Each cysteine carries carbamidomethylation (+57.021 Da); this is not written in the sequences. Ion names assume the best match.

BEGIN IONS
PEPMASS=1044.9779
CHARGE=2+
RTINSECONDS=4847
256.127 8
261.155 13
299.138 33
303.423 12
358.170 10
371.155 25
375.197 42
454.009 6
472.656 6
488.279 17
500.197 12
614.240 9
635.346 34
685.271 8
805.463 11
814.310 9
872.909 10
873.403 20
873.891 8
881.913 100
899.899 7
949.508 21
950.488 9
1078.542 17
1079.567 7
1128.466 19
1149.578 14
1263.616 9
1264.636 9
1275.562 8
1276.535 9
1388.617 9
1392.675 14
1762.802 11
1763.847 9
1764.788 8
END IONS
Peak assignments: {"y2": 261.16, "y3": 375.20, "y4": 488.28, "y5": 635.35, "y7": 805.46, "y9": 949.51, "y10": 1078.54, "y11": 1149.58, "y12": 1263.62, "y13": 1392.68, "y17": 1762.80, "y17++": 881.91, "y3-NH3": 358.17, "y17-H2O++": 872.91, "y17-NH3++": 873.40, "a2": 299.14, "int. PGT": 256.13, "int. PGTD": 371.16, "int. PGTDE": 500.20, "int. PGTDEN": 614.24}
Peptide: YYPGTDENAEGSAVFINNK
Assignment confidence: very high
Runners-up: nothing close
PTMs: none; Formula: C92H133N23O33; Theoretical neutral mass: 2087.9436 Da; Error: -1.1 ppm; Intensity explained: 75%; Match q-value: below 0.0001; Taxon: Bacillus atrophaeus

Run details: The sample material stems from Bacillus atrophaeus ATCC 9372. The sample: strain: ATCC 9372; material: spores; extract: SDS-PAGE single band, trypsin digest. enzyme=trypsin. Acquisition was done on Q Exactive HF.